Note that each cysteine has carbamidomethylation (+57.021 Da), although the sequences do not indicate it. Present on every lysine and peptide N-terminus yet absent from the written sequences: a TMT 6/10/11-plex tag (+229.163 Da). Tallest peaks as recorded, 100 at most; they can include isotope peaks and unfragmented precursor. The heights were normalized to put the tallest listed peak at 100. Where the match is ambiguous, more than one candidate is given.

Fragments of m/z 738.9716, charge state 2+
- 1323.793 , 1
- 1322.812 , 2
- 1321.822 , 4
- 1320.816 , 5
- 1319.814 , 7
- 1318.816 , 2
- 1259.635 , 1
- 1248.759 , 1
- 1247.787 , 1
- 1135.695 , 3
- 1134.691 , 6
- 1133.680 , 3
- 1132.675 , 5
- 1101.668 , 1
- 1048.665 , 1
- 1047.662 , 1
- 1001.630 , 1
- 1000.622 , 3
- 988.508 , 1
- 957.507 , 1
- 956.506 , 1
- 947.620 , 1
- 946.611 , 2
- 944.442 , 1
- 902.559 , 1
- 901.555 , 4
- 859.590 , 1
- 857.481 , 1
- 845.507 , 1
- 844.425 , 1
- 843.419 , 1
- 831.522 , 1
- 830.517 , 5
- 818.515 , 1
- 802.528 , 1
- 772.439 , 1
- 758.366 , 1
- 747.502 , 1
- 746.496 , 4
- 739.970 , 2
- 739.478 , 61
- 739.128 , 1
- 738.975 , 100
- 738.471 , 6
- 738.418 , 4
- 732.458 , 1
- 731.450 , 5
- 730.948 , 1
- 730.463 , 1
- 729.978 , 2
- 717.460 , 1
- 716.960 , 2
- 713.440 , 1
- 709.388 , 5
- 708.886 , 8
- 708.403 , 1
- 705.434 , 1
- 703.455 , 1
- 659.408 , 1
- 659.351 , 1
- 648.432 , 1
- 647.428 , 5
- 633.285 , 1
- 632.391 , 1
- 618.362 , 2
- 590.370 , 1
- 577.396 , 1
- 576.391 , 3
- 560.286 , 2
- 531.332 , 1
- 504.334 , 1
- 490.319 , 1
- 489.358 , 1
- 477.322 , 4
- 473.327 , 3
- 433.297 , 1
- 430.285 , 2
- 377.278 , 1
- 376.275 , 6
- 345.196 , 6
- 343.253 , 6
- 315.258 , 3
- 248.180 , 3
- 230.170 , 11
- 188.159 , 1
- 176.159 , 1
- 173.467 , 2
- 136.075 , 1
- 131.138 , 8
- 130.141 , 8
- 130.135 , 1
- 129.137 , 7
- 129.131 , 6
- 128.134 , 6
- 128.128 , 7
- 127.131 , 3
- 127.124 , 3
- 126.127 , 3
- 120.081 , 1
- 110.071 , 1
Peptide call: ISTSLVAVTK - 99%
Modifications: only the fixed ones
Chemical formula: C61[13C]8H123N13[15N]2O19
Precursor mass error: -2.9 ppm
Source protein: Uncharacterized protein (CTHT_0057800, G0SCM9)
Location: 356-365
Taxon: Chaetomium thermophilum
Residues whose order the peaks leave open: none
Fragment assignments:
| m/z | ion |
|---|---|
| 376.28 | y1+ +K |
| 477.32 | y2+ +T |
| 576.39 | y3+ +V |
| 647.43 | y4+ +A |
| 746.50 | y5+ +V |
| 946.61 | y7+ +SL |
| 1047.66 | y8+ +T |
| 1134.69 | y9+ +S |
| 343.25 | b1+ +I |
| 430.29 | b2+ +S |
| 531.33 | b3+ +T |
| 618.36 | b4+ +S |
| 731.45 | b5+ +L |
| 830.52 | b6+ +V |
| 901.56 | b7+ +A |
| 1000.62 | b8+ +V |
| 1101.67 | b9+ +T |
| 713.44 | b5-H2O+ |
| 315.26 | a1+ |
| 590.37 | a4+ |
| 703.46 | a5+ |
| 730.46 | parent-NH3++ |
| 738.98 | parent++ |
| 230.17 | tag ion |
| 126.13 | reporter ion |
| 127.12 | reporter ion |
| 127.13 | reporter ion |
| 128.13 | reporter ion |
| 128.13 | reporter ion |
| 129.13 | reporter ion |
| 129.14 | reporter ion |
| 130.14 | reporter ion |
| 130.14 | reporter ion |
| 131.14 | reporter ion |
| 377.28 | y1+ isotope |
| 577.40 | y3+ isotope |
| 648.43 | y4+ isotope |
| 732.46 | b5+ isotope |
| 739.48 | parent++ isotope |
| 747.50 | y5+ isotope |
| 831.52 | b6+ isotope |
| 902.56 | b7+ isotope |
| 947.62 | y7+ isotope |
| 1001.63 | b8+ isotope |
| 1048.67 | y8+ isotope |
| 1135.70 | y9+ isotope |

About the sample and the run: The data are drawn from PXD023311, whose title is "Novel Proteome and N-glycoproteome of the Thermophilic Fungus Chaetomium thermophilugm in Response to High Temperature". Species of origin: Thermochaetoides thermophila. Experimental condition: strain: CGMCC 3.17990; material: mycelium; medium: CCM medium; time: 3 days growth; temperature: 30, 50 and 55 °C mixed in one TMT set; fraction: 9. Proteins were subjected to digestion with trypsin. Acquisition details: instrument Q Exactive Plus, fragmentation HCD.